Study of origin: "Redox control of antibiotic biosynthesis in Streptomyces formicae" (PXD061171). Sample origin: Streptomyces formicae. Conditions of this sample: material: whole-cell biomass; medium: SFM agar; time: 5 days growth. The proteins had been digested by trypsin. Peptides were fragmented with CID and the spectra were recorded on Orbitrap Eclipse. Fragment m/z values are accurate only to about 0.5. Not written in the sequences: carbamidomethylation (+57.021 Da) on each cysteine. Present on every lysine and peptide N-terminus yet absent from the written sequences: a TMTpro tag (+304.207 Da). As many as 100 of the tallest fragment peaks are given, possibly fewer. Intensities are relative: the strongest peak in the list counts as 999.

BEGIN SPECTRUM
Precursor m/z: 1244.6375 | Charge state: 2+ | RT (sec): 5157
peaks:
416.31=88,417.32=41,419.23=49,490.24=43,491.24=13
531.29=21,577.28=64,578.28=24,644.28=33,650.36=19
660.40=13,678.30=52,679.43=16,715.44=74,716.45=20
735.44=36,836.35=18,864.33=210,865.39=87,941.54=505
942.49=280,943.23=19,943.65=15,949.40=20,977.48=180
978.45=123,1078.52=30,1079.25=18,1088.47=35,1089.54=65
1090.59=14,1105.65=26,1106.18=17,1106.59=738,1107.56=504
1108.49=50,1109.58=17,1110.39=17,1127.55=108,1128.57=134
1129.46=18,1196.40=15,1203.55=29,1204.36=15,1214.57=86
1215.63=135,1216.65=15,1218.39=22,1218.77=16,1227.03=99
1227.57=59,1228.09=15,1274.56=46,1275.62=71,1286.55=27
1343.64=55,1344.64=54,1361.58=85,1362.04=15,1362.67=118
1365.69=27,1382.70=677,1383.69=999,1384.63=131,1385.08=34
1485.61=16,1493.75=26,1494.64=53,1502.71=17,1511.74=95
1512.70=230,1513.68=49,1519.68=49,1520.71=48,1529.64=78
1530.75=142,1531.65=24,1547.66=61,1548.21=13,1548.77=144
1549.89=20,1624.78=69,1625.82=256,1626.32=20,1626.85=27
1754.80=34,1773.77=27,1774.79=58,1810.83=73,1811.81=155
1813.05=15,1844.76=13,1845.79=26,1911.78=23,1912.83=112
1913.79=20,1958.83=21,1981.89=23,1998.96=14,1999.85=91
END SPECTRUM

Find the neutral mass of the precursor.
(m/z − 1.00728) × 2 = 2487.260 Da.

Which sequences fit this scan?
  NASTGELEPASWPEALDVAAR - 99%

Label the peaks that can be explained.
| m/z | ion |
|---|---|
| 416.31 | y4 |
| 531.29 | y5 +D |
| 644.28 | y6 +L |
| 715.44 | y7 +A |
| 941.54 | y9 +PE |
| 1127.55 | y10 +W |
| 1214.57 | y11 +S |
| 1382.70 | y13 +PA |
| 1511.74 | y14 +E |
| 1624.78 | y15 +L |
| 1810.83 | y17 +GE |
| 419.23 | b1 +N |
| 490.24 | b2 +A |
| 577.28 | b3 +S |
| 678.30 | b4 +T |
| 735.44 | b5 +G |
| 864.33 | b6 +E |
| 977.48 | b7 +L |
| 1106.59 | b8 +E |
| 1203.55 | b9 +P |
| 1274.56 | b10 +A |
| 1361.58 | b11 +S |
| 1547.66 | b12 +W |
| 1773.77 | b14 +PE |
| 1365.69 | y13-17 |
| 1493.75 | y14-18 |
| 1494.64 | y14-17 |
| 1981.89 | y19-17 |
| 660.40 | b4-18 |
| 1088.47 | b8-18 |
| 1089.54 | b8-17 |
| 1343.64 | b11-18 |
| 1530.75 | b12-17 |
| 1078.52 | a8 |
| 1519.68 | a12 |
| 491.24 | b2 M+1 |
| 578.28 | b3 M+1 |
| 679.43 | b4 M+1 |
| 716.45 | y7 M+1 |
| 865.39 | b6 M+1 |
| 942.49 | y9 M+1 |
| 978.45 | b7 M+1 |
| 1090.59 | b8-17 M+1 |
| 1107.56 | b8 M+1 |
| 1204.36 | b9 M+1 |
| 1531.65 | b12-17 M+1 |

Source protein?
NADH-quinone oxidoreductase (KY5_4713, A0A291QDF5), residues 304 to 324.

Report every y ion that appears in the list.
y4, y5, y6, y7, y9, y10, y11, y13, y14, y15 and y17.